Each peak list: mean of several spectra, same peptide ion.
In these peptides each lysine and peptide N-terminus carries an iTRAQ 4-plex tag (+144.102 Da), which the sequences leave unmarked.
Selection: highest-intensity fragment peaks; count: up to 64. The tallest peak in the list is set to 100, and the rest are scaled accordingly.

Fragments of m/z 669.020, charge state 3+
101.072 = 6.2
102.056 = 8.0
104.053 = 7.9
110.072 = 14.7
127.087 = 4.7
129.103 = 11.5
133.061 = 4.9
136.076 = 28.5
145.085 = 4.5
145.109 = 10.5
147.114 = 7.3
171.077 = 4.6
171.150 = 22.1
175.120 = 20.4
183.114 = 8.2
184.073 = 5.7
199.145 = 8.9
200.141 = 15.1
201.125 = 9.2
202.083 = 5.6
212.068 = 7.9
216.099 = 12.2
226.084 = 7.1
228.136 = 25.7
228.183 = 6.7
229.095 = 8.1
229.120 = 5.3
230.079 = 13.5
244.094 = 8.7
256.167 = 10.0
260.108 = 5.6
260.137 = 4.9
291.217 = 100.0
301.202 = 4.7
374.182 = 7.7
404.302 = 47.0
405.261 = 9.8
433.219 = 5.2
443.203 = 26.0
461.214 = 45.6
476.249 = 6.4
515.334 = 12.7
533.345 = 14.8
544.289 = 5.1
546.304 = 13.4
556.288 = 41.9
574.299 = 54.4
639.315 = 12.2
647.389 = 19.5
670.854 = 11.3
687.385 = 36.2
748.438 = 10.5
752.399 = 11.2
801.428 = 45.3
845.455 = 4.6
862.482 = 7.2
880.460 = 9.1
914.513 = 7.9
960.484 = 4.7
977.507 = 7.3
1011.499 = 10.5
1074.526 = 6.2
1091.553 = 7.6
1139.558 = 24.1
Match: DNSIININDNTNEIK, high, 99%
Theoretical neutral mass: 2004.0367 Da; Intensity explained: 69%
Interpreted peaks:
| m/z | ion |
|---|---|
| 291.217 | y1 |
| 574.299 | b4 |
| 404.302 | y2 |
| 461.214 | b3 |
| 801.428 | b6 |
| 556.288 | b4-H2O |
| 687.385 | b5 |
| 443.203 | b3-H2O |
| 228.136 | IN internal |
| 647.389 | y4 |
| 200.141 | IN-CO internal |
| 533.345 | y3 |
| 230.079 | ND internal |
| 546.304 | a4 |
| 515.334 | y3-H2O |
| 216.099 | NT internal |
| 145.109 | whole tag |
| 748.438 | y5 |
| 201.125 | SI internal |
| 244.094 | NE internal |
| 183.114 | SI-H2O internal |
| 102.056 | imm. E |
| 914.513 | b7 |
| 374.182 | b2 |
| 1091.553 | y8 |
| 977.507 | y7 |
| 862.482 | y6 |
| 226.084 | NE-H2O internal |
| 1074.526 | y8-NH3 |
| 184.073 | NS-H2O internal |
| 202.083 | NS internal |
| 433.219 | a3 |
| 260.137 | b1 |
| 960.484 | y7-NH3 |
| 845.455 | y6-NH3 |

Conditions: organism=Plasmodium falciparum. The technique used to fragment the peptides was HCD.